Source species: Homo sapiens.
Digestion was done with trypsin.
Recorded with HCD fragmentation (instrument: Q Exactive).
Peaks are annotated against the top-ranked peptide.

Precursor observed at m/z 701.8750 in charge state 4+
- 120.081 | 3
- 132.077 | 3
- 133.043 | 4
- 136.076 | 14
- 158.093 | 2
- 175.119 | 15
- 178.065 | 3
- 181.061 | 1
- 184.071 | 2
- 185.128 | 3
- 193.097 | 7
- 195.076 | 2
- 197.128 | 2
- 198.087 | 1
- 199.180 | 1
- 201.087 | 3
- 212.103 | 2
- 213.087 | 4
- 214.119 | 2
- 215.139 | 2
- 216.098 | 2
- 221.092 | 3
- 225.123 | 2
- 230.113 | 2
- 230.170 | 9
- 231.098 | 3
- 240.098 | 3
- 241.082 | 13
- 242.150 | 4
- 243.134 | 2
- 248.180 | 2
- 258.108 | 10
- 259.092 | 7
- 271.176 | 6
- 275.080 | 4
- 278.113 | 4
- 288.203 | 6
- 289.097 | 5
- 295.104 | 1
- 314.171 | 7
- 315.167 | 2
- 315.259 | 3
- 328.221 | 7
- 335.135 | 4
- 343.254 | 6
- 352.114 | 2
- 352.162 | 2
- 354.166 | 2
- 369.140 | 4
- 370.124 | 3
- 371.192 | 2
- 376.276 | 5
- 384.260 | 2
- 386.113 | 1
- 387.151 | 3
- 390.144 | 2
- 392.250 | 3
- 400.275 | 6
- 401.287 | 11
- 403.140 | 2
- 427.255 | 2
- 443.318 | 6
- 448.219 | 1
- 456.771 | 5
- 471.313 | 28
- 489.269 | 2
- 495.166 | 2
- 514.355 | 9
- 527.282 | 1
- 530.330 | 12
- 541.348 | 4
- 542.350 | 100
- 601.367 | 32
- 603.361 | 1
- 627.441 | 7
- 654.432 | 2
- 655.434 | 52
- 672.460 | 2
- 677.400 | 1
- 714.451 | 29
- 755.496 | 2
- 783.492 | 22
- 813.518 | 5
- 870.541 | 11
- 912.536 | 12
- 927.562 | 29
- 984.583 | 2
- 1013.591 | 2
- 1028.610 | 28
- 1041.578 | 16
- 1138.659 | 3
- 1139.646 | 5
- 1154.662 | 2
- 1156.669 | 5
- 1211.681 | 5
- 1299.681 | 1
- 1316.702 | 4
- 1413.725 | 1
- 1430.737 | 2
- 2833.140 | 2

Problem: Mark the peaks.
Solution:
175.119  y(1) +R
288.203  y(2) +L
401.287  y(3) +I
530.330  y(4) +E
601.367  y(5) +A
714.451  y(6) +I
813.518  y(7) +V
870.541  y(8) +G
927.562  y(9) +G
1028.610  y(10) +T
1156.669  y(11) +Q
1316.702  y(12) +C[+57.0215]
1430.737  y(13) +N
343.254  b(1) +[+229.1629]-I
400.275  b(2) +G
471.313  b(3) +A
542.350  b(4) +A
655.434  b(5) +I
783.492  b(6) +Q
912.536  b(7) +E
1041.578  b(8) +E
1154.662  b(9) +L
1211.681  b(10) +G
158.093  y(1)-NH3
271.176  y(2)-NH3
384.260  y(3)-NH3
1138.659  y(11)-H2O
1139.646  y(11)-NH3
1299.681  y(12)-NH3
1413.725  y(13)-NH3
315.259  a(1)
443.318  a(3)
514.355  a(4)
627.441  a(5)
755.496  a(6)
185.128  AI internal
193.097  GY-CO internal
198.087  TGG-H2O internal
201.087  AE internal
212.103  QT-H2O internal
214.119  GGV internal
215.139  EL-CO internal
216.098  TGG internal
221.092  GY internal
225.123  EL-H2O internal
230.113  QT internal
231.098  EE-CO internal
240.098  QE-H2O internal
241.082  EE-H2O internal
242.150  IQ internal
243.134  EL internal
258.108  QE internal
259.092  EE internal
275.080  NC[+57.0215] internal
278.113  YN internal
289.097  C[+57.0215]Q internal
314.171  IAE internal
315.167  TGGV internal
335.135  GYN internal
369.140  QEE-H2O internal
371.192  IQE internal
387.151  QEE internal
390.144  C[+57.0215]QT internal
403.140  NC[+57.0215]Q internal
427.255  IAEI internal
448.219  LGYN internal
495.166  GYNC[+57.0215] internal
133.043  C(cam) immonium
136.076  Y immonium
230.170  whole tag

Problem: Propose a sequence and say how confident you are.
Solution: [+229.1629]-IGAAIQEELGYNC[+57.0215]QTGGVIAEILR
How sure: confident